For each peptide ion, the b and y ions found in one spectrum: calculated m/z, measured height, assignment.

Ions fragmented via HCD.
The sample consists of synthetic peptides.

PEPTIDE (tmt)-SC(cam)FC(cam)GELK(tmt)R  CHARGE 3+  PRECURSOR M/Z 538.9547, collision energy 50
```text
Masse 477.233 Int. 1000 = b2
Masse 175.119 Int. 930 = y1
Masse 317.202 Int. 510 = b1
Masse 624.301 Int. 220 = b3
Masse 841.353 Int. 170 = b5
Masse 784.332 Int. 160 = b4
Masse 970.396 Int. 160 = b6
Masse 645.461 Int. 60 = y3
Masse 323.234 Int. 50 = y3^2
Masse 991.556 Int. 50 = y6
Masse 831.525 Int. 40 = y5
Masse 1083.480 Int. 30 = b7
Masse 266.692 Int. 20 = y2^2
Masse 416.266 Int. 20 = y5^2
Masse 496.281 Int. 20 = y6^2
Masse 532.377 Int. 20 = y2
Masse 569.816 Int. 20 = y7^2
```

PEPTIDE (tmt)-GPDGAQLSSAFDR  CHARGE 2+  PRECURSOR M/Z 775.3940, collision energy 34
```text
Masse 499.271 Int. 1000 = b3
Masse 1051.517 Int. 750 = y10
Masse 175.119 Int. 620 = y1
Masse 1375.669 Int. 270 = b12
Masse 287.192 Int. 250 = b1
Masse 755.389 Int. 240 = b6
Masse 868.473 Int. 140 = b7
Masse 1263.596 Int. 130 = y12
Masse 627.330 Int. 100 = b5
Masse 1113.574 Int. 90 = b10
Masse 556.293 Int. 80 = b4
Masse 955.505 Int. 80 = b8
Masse 682.315 Int. 70 = y6
Masse 795.400 Int. 70 = y7
Masse 508.251 Int. 50 = y4
Masse 923.458 Int. 50 = y8
Masse 1042.537 Int. 50 = b9
Masse 595.283 Int. 40 = y5
Masse 290.146 Int. 30 = y2
Masse 632.302 Int. 30 = y12^2
Masse 994.495 Int. 30 = y9
Masse 1166.544 Int. 30 = y11
Masse 1260.642 Int. 30 = b11
Masse 437.214 Int. 20 = y3
```

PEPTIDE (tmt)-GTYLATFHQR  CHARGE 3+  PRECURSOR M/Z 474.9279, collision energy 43
```text
Masse 551.303 Int. 1000 = b3
Masse 388.239 Int. 830 = b2
Masse 440.236 Int. 330 = y3
Masse 664.387 Int. 330 = b4
Masse 175.119 Int. 320 = y1
Masse 303.178 Int. 240 = y2
Masse 587.305 Int. 220 = y4
Masse 688.353 Int. 210 = y5
Masse 220.622 Int. 180 = y3^2
Masse 759.390 Int. 150 = y6
Masse 287.192 Int. 140 = b1
Masse 735.424 Int. 130 = b5
```

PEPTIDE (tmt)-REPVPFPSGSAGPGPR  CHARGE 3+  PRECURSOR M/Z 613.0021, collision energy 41
```text
Masse 882.443 Int. 1000 = y10
Masse 404.748 Int. 580 = b5^2
Masse 785.390 Int. 540 = y9
Masse 356.221 Int. 260 = b4^2
Masse 711.435 Int. 260 = b4
Masse 698.358 Int. 250 = y8
Masse 478.282 Int. 190 = b6^2
Masse 1126.564 Int. 190 = y12
Masse 258.161 Int. 180 = b2^2
Masse 306.687 Int. 170 = b3^2
Masse 1029.511 Int. 150 = y11
Masse 483.267 Int. 110 = y5
Masse 426.246 Int. 100 = y4
Masse 386.271 Int. 90 = b1
Masse 642.351 Int. 90 = b10^2
Masse 706.380 Int. 90 = b12^2
Masse 955.556 Int. 90 = b6
Masse 441.725 Int. 80 = y10^2
Masse 554.305 Int. 80 = y6
Masse 515.314 Int. 70 = b2
Masse 612.367 Int. 60 = b3
Masse 641.337 Int. 60 = y7
Masse 175.119 Int. 40 = y1
Masse 193.639 Int. 40 = b1^2
Masse 526.808 Int. 40 = b7^2
Masse 598.835 Int. 40 = b9^2
Masse 1322.685 Int. 40 = y14
Masse 272.172 Int. 30 = y2
Masse 570.324 Int. 30 = b8^2
Masse 677.869 Int. 30 = b11^2
Masse 783.417 Int. 30 = b14^2
Masse 808.488 Int. 30 = b5
Masse 329.193 Int. 10 = y3
```

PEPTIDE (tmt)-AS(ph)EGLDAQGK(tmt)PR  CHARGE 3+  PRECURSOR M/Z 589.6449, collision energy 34
```text
Masse 557.333 Int. 1000 = y8^2
Masse 443.277 Int. 300 = y6^2
Masse 585.843 Int. 40 = y9^2
Masse 650.365 Int. 40 = y10^2
Masse 175.119 Int. 30 = y1
Masse 272.172 Int. 30 = y2
Masse 882.381 Int. 30 = b6
Masse 301.207 Int. 20 = b1
Masse 500.790 Int. 10 = y7^2
```

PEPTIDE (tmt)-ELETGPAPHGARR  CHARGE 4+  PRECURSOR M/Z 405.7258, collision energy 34
```text
Masse 347.199 Int. 1000 = y6^2
Masse 431.244 Int. 830 = y8^2
Masse 472.297 Int. 830 = b2
Masse 359.213 Int. 580 = b1
Masse 459.754 Int. 580 = y9^2
Masse 601.339 Int. 400 = b3
Masse 382.717 Int. 380 = y7^2
Masse 510.278 Int. 360 = y10^2
Masse 175.119 Int. 210 = y1
Masse 287.832 Int. 200 = y8^3
Masse 298.672 Int. 170 = y5^2
Masse 331.220 Int. 90 = y2
Masse 459.279 Int. 90 = y4
Masse 693.390 Int. 40 = y6
Masse 759.409 Int. 40 = b5
Masse 231.802 Int. 30 = y6^3
Masse 306.839 Int. 30 = y9^3
Masse 596.338 Int. 30 = y5
Masse 702.387 Int. 30 = b4
Masse 723.389 Int. 20 = b12^2
Masse 230.143 Int. 10 = y4^2
Masse 402.257 Int. 10 = y3
```

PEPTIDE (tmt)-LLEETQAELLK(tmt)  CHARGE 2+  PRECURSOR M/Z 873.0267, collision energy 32
```text
Masse 376.276 Int. 1000 = y1
Masse 343.254 Int. 800 = b1
Masse 585.381 Int. 570 = b3
Masse 1143.609 Int. 570 = b8
Masse 714.424 Int. 520 = b4
Masse 456.338 Int. 510 = b2
Masse 489.360 Int. 500 = y2
Masse 602.444 Int. 500 = y3
Masse 1402.799 Int. 440 = y10
Masse 802.524 Int. 430 = y5
Masse 1031.630 Int. 410 = y7
Masse 1256.694 Int. 390 = b9
Masse 1289.715 Int. 360 = y9
Masse 943.530 Int. 350 = b6
Masse 1160.672 Int. 350 = y8
Masse 731.486 Int. 320 = y4
Masse 815.471 Int. 310 = b5
Masse 1014.567 Int. 290 = b7
Masse 1369.778 Int. 290 = b10
Masse 930.582 Int. 230 = y6
```

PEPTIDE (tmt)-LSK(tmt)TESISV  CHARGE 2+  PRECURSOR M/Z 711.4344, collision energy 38
```text
Masse 552.837 Int. 1000 = b6^2
Masse 509.321 Int. 580 = b5^2
Masse 609.379 Int. 410 = b7^2
Masse 652.895 Int. 330 = b8^2
Masse 343.254 Int. 180 = b1
Masse 205.118 Int. 100 = y2
Masse 1079.615 Int. 90 = y8
Masse 444.800 Int. 70 = b4^2
Masse 430.286 Int. 60 = b2
Masse 1017.634 Int. 40 = b5
Masse 1104.667 Int. 40 = b6
Masse 118.086 Int. 20 = y1
Masse 992.583 Int. 20 = y7
Masse 787.544 Int. 10 = b3
```

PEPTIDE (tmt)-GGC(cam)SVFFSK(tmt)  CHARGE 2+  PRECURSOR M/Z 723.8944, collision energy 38
```text
Masse 690.344 Int. 1000 = b5
Masse 376.276 Int. 960 = y1
Masse 463.308 Int. 940 = y2
Masse 591.276 Int. 850 = b4
Masse 757.445 Int. 730 = y4
Masse 837.413 Int. 720 = b6
Masse 610.376 Int. 700 = y3
Masse 504.244 Int. 400 = b3
Masse 287.192 Int. 380 = b1
Masse 984.481 Int. 350 = b7
Masse 344.213 Int. 270 = b2
Masse 943.545 Int. 260 = y6
Masse 856.513 Int. 160 = y5
Masse 1071.513 Int. 130 = b8
Masse 1160.597 Int. 90 = y8
Masse 1103.576 Int. 60 = y7
```

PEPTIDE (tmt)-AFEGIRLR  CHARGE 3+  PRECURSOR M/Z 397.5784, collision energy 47
```text
Masse 301.207 Int. 1000 = b1
Masse 175.119 Int. 630 = y1
Masse 448.276 Int. 400 = b2
Masse 288.203 Int. 270 = y2
Masse 577.318 Int. 130 = b3
Masse 307.708 Int. 110 = y5^2
Masse 634.340 Int. 90 = b4
Masse 445.764 Int. 40 = y7^2
Masse 614.410 Int. 40 = y5
Masse 372.230 Int. 20 = y6^2
Masse 557.388 Int. 20 = y4
Masse 222.656 Int. 10 = y3^2
Masse 743.452 Int. 10 = y6
```

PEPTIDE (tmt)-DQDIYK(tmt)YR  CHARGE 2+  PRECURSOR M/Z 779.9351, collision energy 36
```text
Masse 588.283 Int. 1000 = b3
Masse 971.588 Int. 820 = y5
Masse 607.840 Int. 800 = y7^2
Masse 345.197 Int. 730 = b1
Masse 1214.673 Int. 590 = y7
Masse 175.119 Int. 570 = y1
Masse 486.297 Int. 360 = y5^2
Masse 701.367 Int. 360 = b4
Masse 692.879 Int. 200 = b7^2
Masse 858.503 Int. 180 = y4
Masse 864.430 Int. 150 = b5
Masse 473.256 Int. 140 = b2
Masse 611.348 Int. 140 = b6^2
Masse 1086.615 Int. 110 = y6
Masse 338.182 Int. 100 = y2
Masse 1221.688 Int. 90 = b6
Masse 695.440 Int. 70 = y3
Masse 543.811 Int. 50 = y6^2
```